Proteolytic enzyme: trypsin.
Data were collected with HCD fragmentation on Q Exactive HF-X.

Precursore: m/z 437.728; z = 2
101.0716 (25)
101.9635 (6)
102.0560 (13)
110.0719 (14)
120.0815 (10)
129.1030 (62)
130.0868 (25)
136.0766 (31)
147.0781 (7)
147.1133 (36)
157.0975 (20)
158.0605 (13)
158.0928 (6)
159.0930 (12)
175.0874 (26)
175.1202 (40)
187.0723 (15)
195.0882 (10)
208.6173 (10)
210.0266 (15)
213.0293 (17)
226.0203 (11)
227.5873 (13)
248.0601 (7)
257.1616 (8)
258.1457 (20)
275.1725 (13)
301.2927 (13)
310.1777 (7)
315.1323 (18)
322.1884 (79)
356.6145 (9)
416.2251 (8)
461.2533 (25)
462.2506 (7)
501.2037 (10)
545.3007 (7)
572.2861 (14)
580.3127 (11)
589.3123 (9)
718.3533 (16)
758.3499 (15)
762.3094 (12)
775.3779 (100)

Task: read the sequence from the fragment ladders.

The uncharged mass of the precursor at m/z 437.728 (2+) is 873.441 Da.

y series, read from the C-terminus, starting from water plus a proton (19.018):
y1 147.1133: +128.0955 = K
y2 275.1725: +128.0592 = Q
y3 461.2533: +186.0808 = W
y4 589.3123: +128.0590 = Q
y5 718.3533: +129.0410 = E
y6 775.3779: +57.0246 = G
Delta mass, final y ion to intact peptide (MH+): 99.07 = V

Match = VGEQWQK, mass (calc.) = 873.434 Da.

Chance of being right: 99%
Peak annotations:
101.0716 immonium Q
102.0560 immonium E
129.1030 a2
130.0868 y1-NH3
147.1133 y1
157.0975 b2
159.0930 immonium W
187.0723 int GE
257.1616 y2-H2O
258.1457 a3
275.1725 y2
315.1323 int GEQ
461.2533 y3
572.2861 y4-NH3
589.3123 y4
718.3533 y5
758.3499 y6-NH3
775.3779 y6